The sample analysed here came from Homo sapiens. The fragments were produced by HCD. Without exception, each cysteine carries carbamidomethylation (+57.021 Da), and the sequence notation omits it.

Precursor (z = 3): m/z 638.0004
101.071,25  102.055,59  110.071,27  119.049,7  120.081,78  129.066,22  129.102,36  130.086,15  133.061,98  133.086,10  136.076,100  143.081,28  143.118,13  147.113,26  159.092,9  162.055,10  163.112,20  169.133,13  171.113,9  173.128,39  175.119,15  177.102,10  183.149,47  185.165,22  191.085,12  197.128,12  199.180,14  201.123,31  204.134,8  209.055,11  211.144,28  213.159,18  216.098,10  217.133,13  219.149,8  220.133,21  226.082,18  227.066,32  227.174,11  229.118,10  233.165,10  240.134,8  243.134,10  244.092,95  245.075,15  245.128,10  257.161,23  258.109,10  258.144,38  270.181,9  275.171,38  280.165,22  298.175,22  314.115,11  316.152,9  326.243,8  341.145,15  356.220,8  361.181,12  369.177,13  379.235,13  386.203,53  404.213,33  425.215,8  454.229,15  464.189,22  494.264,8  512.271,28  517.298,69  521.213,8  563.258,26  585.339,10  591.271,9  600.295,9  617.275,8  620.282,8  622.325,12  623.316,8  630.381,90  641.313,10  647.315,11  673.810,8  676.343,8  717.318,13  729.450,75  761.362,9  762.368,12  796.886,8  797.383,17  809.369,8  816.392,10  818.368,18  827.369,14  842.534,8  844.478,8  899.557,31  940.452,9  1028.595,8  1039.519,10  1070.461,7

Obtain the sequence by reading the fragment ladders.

Charge 3+ and m/z 638.0004 put the neutral mass of the precursor at 1910.979 Da.

y series, read from the C-terminus, starting from water plus a proton (19.018):
y1 147.113: +128.095 = K
y2 275.171: +128.058 = Q
y3 404.213: +129.042 = E
y4 517.298: +113.085 = L/I
y5 630.381: +113.083 = L/I
y6 729.450: +99.069 = V
y7 842.534: +113.084 = L/I
y8 899.557: +57.023 = G
y9 1028.595: +129.038 = E
From the final y ion to the whole peptide (MH+): 883.39 = an open gap

b series | from N-terminus | start H+ (1.007):
b2 244.092: +243.085 = a gap that fits D + Q, or E + N, or G + W (order open)
b3 341.145: +97.053 = P
b4 454.229: +113.084 = L/I
b 1070.461: +616.232 = an open gap

Given the precursor mass, the b ion at 454.229 and the y ion at 1028.595 break bonds that are 430.17 apart: an open gap

Partial sequence: <gap 243.085>PL<gap 430.17>EGLVLLEQK. Leu and Ile weigh the same, so both are written L.

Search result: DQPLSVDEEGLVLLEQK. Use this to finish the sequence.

Gap 243.085 -> DQ (243.086)
Gap 430.17 -> SVDE (430.170)
The whole peptide comes to 1910.984 Da, against 1910.979 measured.

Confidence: almost certain
Fragment ions: {"b2": 244.092, "y5": 630.381, "y6": 729.450, "y4": 517.298, "imm. E": 102.055, "y3-H2O": 386.203, "y2": 275.171, "y2-NH3": 258.144, "y1-H2O": 129.102, "y3": 404.213, "b2-NH3": 227.066, "y8": 899.557, "internal PLSVD": 512.271, "y1": 147.113, "imm. Q": 101.071, "y2-H2O": 257.161, "internal PLS": 298.175, "internal PLS-H2O": 280.165, "b2-H2O": 226.082, "y1-NH3": 130.086, "b3": 341.145, "b4": 454.229, "b6-H2O": 622.325, "internal PLSVDE": 641.313, "a2": 216.098, "internal GLV": 270.181, "y7": 842.534, "y6-H2O(2+)": 356.220, "internal LVL": 326.243, "y9": 1028.595, "b10": 1070.461}